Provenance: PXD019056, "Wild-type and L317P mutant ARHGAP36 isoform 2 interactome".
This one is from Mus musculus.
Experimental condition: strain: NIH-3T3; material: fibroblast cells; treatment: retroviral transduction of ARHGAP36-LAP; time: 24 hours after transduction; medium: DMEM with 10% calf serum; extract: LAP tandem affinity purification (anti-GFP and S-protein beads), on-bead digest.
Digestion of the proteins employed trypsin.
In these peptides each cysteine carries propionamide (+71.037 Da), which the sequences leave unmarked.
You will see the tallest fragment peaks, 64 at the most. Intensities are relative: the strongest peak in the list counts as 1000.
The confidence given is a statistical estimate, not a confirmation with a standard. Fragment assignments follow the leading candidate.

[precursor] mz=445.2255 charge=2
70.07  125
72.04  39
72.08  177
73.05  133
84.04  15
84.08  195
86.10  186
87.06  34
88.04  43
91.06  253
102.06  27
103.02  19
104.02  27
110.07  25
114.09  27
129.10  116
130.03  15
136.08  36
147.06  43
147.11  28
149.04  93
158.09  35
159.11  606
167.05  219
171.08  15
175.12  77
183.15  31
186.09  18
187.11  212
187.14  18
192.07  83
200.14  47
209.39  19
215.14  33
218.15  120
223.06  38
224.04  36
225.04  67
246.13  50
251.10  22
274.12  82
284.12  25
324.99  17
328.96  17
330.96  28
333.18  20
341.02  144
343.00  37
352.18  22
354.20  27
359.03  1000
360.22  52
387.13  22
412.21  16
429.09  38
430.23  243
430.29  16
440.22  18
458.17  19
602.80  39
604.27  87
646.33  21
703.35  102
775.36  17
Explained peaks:
147.11 → y_1+ +K
218.15 → y_2+ +A
333.18 → y_3+ +D
430.23 → y_4+ +P
604.27 → y_5+ +C
703.35 → y_6+ +V
352.18 → y_6++
187.11 → b_2+ +SV
129.10 → y_1-H2O+
200.14 → y_2-H2O+
412.21 → y_4-H2O+
159.11 → a_2+
284.12 → internal-PDA
387.13 → internal-CPD
458.17 → internal-CPDA
70.07 → imm P
72.08 → imm V
84.08 → imm K-NH3
88.04 → imm D
First choice: SVVCPDAK 99%
Mods: only the fixed ones; Theoretical neutral mass: 888.4375 Da; Mass error: -1.2 ppm; Cleavages seen: 6 of 7; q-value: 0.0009; From protein: Progranulin (Grn, P28798); Position in protein: 204-211; Protein's organism: Mus musculus; Precursor neutral mass: 888.436 Da; Residues the ladder does not order: S1-V2